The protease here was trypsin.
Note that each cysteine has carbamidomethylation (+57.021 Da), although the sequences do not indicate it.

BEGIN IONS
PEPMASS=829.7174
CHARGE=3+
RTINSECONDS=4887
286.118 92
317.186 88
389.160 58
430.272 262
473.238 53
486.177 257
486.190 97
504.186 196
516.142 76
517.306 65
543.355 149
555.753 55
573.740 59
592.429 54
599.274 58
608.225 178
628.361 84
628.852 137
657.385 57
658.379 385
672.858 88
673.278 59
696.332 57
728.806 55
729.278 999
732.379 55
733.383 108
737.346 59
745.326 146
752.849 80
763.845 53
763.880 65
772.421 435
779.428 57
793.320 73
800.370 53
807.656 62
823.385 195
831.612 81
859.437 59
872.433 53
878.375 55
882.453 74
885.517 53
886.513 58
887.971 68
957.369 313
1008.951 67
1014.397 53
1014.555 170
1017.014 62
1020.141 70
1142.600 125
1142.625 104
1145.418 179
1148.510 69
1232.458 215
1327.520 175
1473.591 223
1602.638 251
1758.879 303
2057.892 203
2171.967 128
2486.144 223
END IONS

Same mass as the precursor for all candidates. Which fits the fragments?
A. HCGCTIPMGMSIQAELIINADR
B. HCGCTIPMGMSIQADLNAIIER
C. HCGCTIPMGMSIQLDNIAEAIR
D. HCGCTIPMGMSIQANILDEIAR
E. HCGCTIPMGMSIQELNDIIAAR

HCGCTIPMGMSIQELNDIIAAR, option E. The matched b and y ions number 11 for A, 11 for B, 11 for C, 11 for D and 18 for E.

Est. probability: 0.99
Peak identities: {"y3": 317.186, "y4": 430.272, "y5": 543.355, "y6": 658.379, "y7": 772.421, "y8": 885.517, "y9": 1014.555, "y10": 1142.625, "y11^2+": 628.361, "y16": 1758.879, "b6": 729.278, "b8": 957.369, "b9": 1014.397, "b10": 1145.418, "b11": 1232.458, "b12^2+": 673.278, "b13": 1473.591, "b14": 1602.638, "b18": 2057.892, "b12-H2O": 1327.520, "b13-NH3^2+": 728.806, "b14-NH3^2+": 793.320, "b21-NH3^2+": 1148.510, "internal PMG": 286.118, "y8 13C": 886.513}